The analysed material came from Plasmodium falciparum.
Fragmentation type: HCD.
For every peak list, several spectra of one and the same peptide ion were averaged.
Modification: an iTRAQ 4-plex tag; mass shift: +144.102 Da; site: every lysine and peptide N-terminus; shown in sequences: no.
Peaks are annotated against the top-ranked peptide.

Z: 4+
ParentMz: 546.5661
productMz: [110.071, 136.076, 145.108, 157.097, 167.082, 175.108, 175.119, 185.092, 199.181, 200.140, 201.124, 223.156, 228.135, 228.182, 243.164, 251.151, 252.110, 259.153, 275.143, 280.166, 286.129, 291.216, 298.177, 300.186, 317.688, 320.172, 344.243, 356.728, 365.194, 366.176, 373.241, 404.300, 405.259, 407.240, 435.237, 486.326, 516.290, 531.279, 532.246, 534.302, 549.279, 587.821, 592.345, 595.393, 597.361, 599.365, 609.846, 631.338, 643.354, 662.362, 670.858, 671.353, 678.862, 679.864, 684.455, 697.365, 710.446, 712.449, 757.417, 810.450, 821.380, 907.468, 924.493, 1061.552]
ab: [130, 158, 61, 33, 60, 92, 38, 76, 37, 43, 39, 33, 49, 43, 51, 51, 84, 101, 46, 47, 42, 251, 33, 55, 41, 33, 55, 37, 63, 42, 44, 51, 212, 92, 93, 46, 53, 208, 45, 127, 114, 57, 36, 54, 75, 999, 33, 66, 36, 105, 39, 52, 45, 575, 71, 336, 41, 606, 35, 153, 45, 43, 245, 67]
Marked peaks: 291.216 [y_1+ +K], 405.259 [y_2+ +N], 534.302 [y_3+ +E], 697.365 [y_4+ +Y], 810.450 [y_5+ +I], 924.493 [y_6+ +N], 1061.552 [y_7+ +H], 531.279 [y_7++], 587.821 [y_8++ +L], 631.338 [y_9++ +S], 679.864 [y_10++ +P], 259.153 [b_1+ +N], 599.365 [b_4+ +IIN], 712.449 [b_5+ +L], 516.290 [y_3-H2O+], 907.468 [y_6-NH3+], 670.858 [y_10-H2O++], 671.353 [y_10-NH3++], 344.243 [a_2+], 684.455 [a_5+], 157.097 [int. PS-CO], 167.082 [int. PS-H2O], 185.092 [int. PS], 200.140 [int. IN-CO], 201.124 [int. SL], 223.156 [int. LH-CO], 228.135 [int. IN], 251.151 [int. LH], 252.110 [int. HN], 280.166 [int. IPS-H2O], 298.177 [int. IPS], 365.194 [int. LHN], 435.237 [int. PSLH], 549.279 [int. PSLHN], 662.362 [int. PSLHNI], 110.071 [imm(H)], 136.076 [imm(Y)], 145.108 [tag ion]
Best hit: NIINLIPSLHNIYENK, 0.99
Modifications: only the fixed ones; Monoisotopic mass: 2182.2354 Da; Share of listed intensity explained: 82%; Bonds covered: 13 of 15; Residues the ladder does not order: I2-N4